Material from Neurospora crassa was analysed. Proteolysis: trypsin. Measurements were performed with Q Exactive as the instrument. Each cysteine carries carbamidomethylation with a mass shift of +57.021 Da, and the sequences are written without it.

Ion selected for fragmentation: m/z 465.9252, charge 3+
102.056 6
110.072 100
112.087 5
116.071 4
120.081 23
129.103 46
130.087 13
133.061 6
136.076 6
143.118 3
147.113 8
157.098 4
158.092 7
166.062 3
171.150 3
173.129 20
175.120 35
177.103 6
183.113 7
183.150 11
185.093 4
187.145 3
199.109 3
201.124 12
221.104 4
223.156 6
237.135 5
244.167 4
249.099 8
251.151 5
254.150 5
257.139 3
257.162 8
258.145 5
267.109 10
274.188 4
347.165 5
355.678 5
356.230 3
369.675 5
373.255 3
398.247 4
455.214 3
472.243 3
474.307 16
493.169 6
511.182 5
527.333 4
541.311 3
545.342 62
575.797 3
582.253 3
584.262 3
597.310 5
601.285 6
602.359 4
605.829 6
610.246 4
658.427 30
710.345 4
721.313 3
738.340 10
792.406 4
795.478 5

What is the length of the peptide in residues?
It contains 12 residues.

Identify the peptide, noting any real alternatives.
1) KVEDEHIATVVR (prob. 99%)

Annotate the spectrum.
102.056 imm. E, 110.072 imm. H, 112.087 imm. R-NH3, 158.092 y1-NH3, 173.129 int. TV-CO, 175.120 y1, 183.113 int. TV-H2O, 201.124 int. TV, 223.156 int. HI-CO, 249.099 int. EH-H2O, 251.151 int. HI, 257.162 y2-NH3, 267.109 int. EH, 274.188 y2, 356.230 y3-NH3, 369.675 b6(2+), 373.255 y3, 398.247 y7(2+), 455.214 b4-NH3, 472.243 b4, 474.307 y4, 511.182 int. EDEH, 527.333 y5-H2O, 545.342 y5, 575.797 y10-H2O(2+), 584.262 b5-NH3, 601.285 b5, 658.427 y6, 710.345 a6, 721.313 b6-NH3, 738.340 b6, 795.478 y7

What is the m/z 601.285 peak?
The m/z 601.285 peak is b5, meaning the first 5 residues (KVEDE), charge 1+.

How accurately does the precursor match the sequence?
+1.4 ppm, based on a calculated m/z of 465.9245.